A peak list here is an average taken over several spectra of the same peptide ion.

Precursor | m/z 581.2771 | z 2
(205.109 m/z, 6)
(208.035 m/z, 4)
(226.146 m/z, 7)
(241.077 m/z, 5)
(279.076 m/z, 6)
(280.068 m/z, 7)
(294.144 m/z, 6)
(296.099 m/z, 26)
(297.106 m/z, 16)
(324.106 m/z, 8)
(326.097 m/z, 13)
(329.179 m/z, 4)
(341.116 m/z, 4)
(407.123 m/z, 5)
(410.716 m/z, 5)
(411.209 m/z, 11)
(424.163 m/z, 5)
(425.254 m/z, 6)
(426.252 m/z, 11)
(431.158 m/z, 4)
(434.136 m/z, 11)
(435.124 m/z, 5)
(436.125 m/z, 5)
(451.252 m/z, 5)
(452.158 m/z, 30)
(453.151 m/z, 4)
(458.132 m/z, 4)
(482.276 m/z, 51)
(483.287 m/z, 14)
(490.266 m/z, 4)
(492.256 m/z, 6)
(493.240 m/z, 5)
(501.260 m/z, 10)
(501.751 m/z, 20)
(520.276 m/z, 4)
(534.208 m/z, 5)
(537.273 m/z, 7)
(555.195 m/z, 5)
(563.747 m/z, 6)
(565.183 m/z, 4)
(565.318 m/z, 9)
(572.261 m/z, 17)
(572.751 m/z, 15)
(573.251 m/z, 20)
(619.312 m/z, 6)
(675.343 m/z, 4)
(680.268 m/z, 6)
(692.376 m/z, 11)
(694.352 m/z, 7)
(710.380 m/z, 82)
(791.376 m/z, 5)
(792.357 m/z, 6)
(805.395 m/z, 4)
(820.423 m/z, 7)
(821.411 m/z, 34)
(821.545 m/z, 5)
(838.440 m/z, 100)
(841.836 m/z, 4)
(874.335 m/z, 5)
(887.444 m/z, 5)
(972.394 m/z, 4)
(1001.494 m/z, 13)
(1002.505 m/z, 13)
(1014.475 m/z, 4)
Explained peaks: 296.10 [a2], 324.11 [b2], 410.72 [y7-H2O²⁺], 411.21 [y7-NH3²⁺], 424.16 [a3], 425.25 [y3], 434.14 [b3-H2O], 435.12 [b3-NH3], 452.16 [b3], 482.28 [y4], 483.29 [y4+i], 492.26 [y8-H2O²⁺], 501.26 [y8²⁺], 572.26 [precursor-H2O²⁺], 572.75 [precursor-NH3²⁺], 573.25 [precursor-NH3²⁺+i], 680.27 [b5], 692.38 [y6-H2O], 710.38 [y6], 820.42 [y7-H2O], 821.41 [y7-NH3], 838.44 [y7], 874.34 [b7], 1001.49 [y8], 1002.51 [y8+i]
Putative peptide: C[Carbamidomethyl]YQEVGHLR
Match probability: 0.99
Modified residues: carbamidomethylation on C1 | Formula: C49H76N16O15S | Calculated monoisotopic mass: 1160.5397 Da | Backbone bonds with an ion: 6 of 8 | Stretches of unproven order: E4-V5, L8-R9

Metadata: Organism of origin: Zea mays. Fragmentation was carried out by CID.